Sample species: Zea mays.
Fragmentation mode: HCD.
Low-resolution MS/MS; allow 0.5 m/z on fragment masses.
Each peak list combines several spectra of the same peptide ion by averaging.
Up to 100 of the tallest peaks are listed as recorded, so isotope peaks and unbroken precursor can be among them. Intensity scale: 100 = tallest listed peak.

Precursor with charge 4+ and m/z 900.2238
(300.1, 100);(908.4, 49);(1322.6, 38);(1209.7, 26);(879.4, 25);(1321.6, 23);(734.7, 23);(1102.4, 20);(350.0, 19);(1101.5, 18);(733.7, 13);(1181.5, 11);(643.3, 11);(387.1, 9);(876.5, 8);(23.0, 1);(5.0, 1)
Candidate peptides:
* LADYIAESLLDHLMTIHNLLASALAHPTSPDVR [0.60]
* something else [0.40]
Peak identities: b3 (300.1), y8 (908.4), y13 (1321.6)